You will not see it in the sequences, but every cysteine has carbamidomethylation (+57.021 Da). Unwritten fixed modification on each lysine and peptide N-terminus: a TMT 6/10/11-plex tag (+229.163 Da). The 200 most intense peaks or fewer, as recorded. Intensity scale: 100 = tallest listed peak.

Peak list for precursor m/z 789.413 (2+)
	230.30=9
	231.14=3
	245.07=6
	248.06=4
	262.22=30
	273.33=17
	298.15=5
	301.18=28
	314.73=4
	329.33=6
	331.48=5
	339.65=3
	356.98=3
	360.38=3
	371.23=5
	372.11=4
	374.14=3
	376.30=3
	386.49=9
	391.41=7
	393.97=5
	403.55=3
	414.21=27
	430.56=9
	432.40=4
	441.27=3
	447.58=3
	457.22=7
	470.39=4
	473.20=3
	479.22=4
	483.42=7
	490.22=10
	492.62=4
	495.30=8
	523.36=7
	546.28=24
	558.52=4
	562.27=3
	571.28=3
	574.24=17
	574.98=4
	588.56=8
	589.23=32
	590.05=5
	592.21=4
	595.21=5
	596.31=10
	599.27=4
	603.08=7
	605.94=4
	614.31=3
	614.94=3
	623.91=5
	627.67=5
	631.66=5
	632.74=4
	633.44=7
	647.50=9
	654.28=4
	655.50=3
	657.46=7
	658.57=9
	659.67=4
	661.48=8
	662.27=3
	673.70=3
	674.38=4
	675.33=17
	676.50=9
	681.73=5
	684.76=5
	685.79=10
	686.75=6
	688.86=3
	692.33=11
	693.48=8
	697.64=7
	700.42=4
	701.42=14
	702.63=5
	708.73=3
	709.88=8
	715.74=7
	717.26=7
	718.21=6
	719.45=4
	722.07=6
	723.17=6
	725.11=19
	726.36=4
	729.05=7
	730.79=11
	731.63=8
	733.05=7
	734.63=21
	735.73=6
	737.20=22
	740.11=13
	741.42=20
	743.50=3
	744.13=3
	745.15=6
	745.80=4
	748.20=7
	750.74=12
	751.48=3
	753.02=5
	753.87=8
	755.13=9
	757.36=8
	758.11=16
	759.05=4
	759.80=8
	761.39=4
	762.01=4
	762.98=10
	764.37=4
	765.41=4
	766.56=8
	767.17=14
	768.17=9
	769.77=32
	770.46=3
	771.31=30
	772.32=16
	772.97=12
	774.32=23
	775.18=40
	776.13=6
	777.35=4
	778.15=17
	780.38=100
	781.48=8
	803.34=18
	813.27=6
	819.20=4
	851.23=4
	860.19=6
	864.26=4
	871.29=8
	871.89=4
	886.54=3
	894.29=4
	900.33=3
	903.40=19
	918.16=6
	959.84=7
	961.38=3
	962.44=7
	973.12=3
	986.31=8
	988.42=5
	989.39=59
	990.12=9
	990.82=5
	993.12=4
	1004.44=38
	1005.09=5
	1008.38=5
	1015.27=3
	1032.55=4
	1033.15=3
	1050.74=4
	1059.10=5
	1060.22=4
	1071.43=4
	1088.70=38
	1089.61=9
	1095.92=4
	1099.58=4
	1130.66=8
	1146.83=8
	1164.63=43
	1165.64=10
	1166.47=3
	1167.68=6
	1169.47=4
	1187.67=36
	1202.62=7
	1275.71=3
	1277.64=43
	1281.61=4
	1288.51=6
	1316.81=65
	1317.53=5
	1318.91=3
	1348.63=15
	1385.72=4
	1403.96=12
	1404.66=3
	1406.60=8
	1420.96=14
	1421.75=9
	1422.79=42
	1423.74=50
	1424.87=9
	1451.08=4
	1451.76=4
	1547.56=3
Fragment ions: y2 +SR at 262.22; y4 +VE at 490.22; y5 +V at 589.23; y7 +GE at 775.18; y8 +Q at 903.40; y9 +T at 1004.44; y10 +C at 1164.63; y11 +I at 1277.64; b1 +A at 301.18; b2 +I at 414.21; b3 +C at 574.24; b4 +T at 675.33; b5 +Q at 803.34; b7 +GE at 989.39; b8 +V at 1088.70; b9 +V at 1187.67; b10 +E at 1316.81; y7-H2O at 757.36; b11-H2O at 1385.72; a1 at 273.33; a3 at 546.28; prec-H2O++ at 780.38; y5 M+1 at 590.05; b4 M+1 at 676.50; y7 M+1 at 776.13; b8 M+1 at 1089.61; y10 M+1 at 1165.64
Proposed sequence: AICTQGEVVESR
Match probability: 99%
Chemical formula: C62[13C]4H113N18[15N]O23S
Cleavages seen: 9 of 11
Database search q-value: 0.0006
From protein: Ubiquitinconjugating enzyme subfamily protein (PAPYR_6789, A0ABQ8UK41)
Location: 1248-1259
Taxon: Paratrimastix pyriformis
Residues whose order the peaks leave open: G6-E7, S11-R12

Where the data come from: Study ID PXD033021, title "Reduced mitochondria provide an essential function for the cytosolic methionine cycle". The origin of the sample is Paratrimastix pyriformis. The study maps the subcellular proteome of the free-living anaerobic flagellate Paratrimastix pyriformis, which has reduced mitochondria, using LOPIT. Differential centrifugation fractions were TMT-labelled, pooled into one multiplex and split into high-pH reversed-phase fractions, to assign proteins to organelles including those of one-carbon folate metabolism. Sample conditions: material: cells; tmt channels: differential centrifugation subcellular fractions (LOPIT). Protein cleavage by trypsin. Acquisition details: instrument Orbitrap Fusion, fragmentation CID. Fragment masses are of low resolution, good to about 0.5 m/z.